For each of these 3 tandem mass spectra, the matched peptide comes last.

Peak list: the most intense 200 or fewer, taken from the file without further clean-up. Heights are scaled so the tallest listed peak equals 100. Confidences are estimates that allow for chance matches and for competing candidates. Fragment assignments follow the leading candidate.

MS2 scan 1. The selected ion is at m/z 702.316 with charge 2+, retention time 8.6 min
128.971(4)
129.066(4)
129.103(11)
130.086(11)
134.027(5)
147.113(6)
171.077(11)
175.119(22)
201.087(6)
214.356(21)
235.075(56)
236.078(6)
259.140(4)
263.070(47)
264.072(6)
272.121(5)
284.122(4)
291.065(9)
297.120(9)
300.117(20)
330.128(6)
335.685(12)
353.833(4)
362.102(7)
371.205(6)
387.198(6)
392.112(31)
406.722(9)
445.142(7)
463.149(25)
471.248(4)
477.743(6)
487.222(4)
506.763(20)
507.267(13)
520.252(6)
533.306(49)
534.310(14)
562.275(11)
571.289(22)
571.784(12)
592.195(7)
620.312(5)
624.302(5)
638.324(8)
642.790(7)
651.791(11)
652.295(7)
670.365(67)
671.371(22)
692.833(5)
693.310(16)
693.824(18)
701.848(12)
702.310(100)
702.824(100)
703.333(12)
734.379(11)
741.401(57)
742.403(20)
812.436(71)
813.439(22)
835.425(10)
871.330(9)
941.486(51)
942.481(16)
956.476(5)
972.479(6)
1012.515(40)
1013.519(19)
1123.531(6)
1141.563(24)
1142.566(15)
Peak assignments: 175.119 y1; 533.306 y5; 670.365 y6; 335.685 y6 2+; 741.401 y7; 371.205 y7 2+; 812.436 y8; 406.722 y8 2+; 941.486 y9; 471.248 y9 2+; 1012.515 y10; 506.763 y10 2+; 1141.563 y11; 571.289 y11 2+; 651.791 y12 2+; 263.070 b2; 392.112 b3; 463.149 b4; 592.195 b5; 871.330 b8; 259.140 y2-NH3; 562.275 y11-H2O 2+; 642.790 y12-H2O 2+; 445.142 b4-H2O; 235.075 a2; 693.310 precursor-H2O 2+; 702.310 precursor 2+; 201.087 EA internal; 291.065 C[+58.0055]E internal; 330.128 EAE internal; 362.102 C[+58.0055]EA internal; 236.078 a2 13C; 264.072 b2 13C; 507.267 y10 2+ 13C; 534.310 y5 13C; 652.295 y12 2+ 13C; 671.371 y6 13C; 742.403 y7 13C; 813.439 y8 13C; 942.481 y9 13C; 1013.519 y10 13C; 1142.566 y11 13C
ID: TC[+58.0055]EAEAAHGTVTR
Probability: 90%

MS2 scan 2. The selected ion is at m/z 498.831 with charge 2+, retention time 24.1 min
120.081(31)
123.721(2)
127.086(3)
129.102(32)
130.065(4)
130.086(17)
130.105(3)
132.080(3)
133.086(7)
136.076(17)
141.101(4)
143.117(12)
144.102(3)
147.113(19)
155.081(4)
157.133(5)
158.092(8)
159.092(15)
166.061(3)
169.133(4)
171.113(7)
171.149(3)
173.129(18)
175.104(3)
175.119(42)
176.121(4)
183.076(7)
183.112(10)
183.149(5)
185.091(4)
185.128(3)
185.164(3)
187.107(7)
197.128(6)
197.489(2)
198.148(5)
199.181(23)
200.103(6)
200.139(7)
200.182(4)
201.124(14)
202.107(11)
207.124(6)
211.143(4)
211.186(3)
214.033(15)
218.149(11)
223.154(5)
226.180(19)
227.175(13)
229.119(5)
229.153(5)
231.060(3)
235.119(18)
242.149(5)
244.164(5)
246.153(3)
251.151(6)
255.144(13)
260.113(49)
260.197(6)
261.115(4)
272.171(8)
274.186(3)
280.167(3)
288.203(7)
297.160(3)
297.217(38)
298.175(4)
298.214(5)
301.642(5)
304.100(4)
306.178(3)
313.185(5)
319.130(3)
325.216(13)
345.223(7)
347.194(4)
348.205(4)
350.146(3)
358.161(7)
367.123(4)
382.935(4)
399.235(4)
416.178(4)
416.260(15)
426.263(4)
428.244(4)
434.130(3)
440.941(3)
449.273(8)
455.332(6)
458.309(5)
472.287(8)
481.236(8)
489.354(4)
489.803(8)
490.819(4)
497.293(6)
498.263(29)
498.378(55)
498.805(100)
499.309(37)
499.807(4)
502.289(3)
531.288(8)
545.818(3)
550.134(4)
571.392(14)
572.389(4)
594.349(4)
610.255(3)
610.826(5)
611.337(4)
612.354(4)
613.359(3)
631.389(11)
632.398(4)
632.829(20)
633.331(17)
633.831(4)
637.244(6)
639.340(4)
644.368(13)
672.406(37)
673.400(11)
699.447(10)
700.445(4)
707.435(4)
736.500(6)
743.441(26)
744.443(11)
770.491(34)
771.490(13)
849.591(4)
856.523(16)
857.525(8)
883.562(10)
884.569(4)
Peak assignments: 175.119 y1; 288.203 y2; 345.223 y3; 458.309 y4; 571.392 y5; 699.447 y6; 770.491 y7; 883.562 y8; 227.175 b2; 298.214 b3; 426.263 b4; 158.092 y1-NH3; 199.181 a2; 176.121 y1 13C; 200.182 a2 13C; 700.445 y6 13C; 771.490 y7 13C; 884.569 y8 13C
ID: ILAQLLGIR
Probability: 99%

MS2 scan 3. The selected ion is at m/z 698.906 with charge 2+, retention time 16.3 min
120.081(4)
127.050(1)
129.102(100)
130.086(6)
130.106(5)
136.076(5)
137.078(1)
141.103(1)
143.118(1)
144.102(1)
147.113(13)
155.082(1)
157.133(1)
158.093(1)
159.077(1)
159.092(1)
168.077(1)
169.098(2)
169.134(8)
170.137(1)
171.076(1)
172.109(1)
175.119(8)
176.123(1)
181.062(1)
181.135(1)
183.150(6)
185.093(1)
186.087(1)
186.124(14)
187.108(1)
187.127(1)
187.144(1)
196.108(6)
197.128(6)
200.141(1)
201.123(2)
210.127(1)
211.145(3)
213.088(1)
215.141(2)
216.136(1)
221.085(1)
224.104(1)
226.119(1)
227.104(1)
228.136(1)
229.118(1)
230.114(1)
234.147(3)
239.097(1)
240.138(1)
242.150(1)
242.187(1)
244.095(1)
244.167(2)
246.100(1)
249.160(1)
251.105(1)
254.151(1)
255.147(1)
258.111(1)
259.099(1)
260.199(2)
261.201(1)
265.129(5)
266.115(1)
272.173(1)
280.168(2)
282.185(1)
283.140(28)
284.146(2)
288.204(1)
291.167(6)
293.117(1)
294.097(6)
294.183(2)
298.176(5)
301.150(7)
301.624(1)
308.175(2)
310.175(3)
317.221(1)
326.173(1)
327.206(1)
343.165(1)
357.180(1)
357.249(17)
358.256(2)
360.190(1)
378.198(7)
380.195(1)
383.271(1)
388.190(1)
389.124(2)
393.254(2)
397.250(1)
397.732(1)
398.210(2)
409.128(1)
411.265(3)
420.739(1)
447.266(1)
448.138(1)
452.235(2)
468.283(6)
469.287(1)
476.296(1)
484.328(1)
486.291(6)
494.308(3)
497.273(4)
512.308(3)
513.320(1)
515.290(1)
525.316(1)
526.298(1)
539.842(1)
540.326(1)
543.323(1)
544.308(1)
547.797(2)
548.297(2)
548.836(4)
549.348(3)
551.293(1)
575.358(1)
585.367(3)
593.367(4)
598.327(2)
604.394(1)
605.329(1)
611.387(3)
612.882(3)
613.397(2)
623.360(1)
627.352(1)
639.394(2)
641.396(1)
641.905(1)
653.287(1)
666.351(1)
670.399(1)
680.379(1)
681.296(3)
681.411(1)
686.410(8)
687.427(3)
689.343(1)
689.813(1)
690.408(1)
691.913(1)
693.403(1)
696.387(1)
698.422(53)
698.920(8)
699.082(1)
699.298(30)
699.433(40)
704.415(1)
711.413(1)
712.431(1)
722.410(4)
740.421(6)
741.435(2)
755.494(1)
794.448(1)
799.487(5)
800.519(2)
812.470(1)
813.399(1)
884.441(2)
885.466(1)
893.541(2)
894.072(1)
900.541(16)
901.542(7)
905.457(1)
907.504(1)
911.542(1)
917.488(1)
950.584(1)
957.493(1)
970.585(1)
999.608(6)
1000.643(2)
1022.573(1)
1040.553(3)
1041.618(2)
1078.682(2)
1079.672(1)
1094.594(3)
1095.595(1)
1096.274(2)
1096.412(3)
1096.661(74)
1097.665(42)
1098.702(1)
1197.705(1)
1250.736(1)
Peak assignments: 147.113 y1; 260.199 y2; 357.249 y3; 486.291 y4; 585.367 y5; 686.410 y6; 799.487 y7; 900.541 y8; 999.608 y9; 1096.661 y10; 548.836 y10 2+; 612.882 y11 2+; 641.396 y12 2+; 301.150 b3; 398.210 b4; 497.273 b5; 598.327 b6; 711.413 b7; 1040.553 b10; 129.102 y1-H2O; 130.086 y1-NH3; 242.187 y2-H2O; 468.283 y4-H2O; 540.326 y10-NH3 2+; 283.140 b3-H2O; 380.195 b4-H2O; 693.403 b7-H2O; 794.448 b8-H2O; 169.134 PV-CO internal; 183.150 PI-CO internal; 186.124 GK internal; 187.144 TI-CO internal; 197.128 PV internal; 201.123 VT internal; 211.145 PI internal; 215.141 TI internal; 227.104 EP internal; 229.118 VE internal; 280.168 PVT-H2O internal; 298.176 PVT internal; 326.173 VEP internal; 512.308 PVTIT internal; 130.106 y1-H2O 13C; 170.137 PV-CO internal 13C; 187.127 GK internal 13C; 261.201 y2 13C; 284.146 b3-H2O 13C; 358.256 y3 13C; 469.287 y4-H2O 13C; 901.542 y8 13C; 1097.665 y10 13C
ID: DGKPVTITVEPIK
Probability: 99%

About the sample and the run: The digesting enzyme was trypsin. Instrument and fragmentation method: Q Exactive HF, HCD.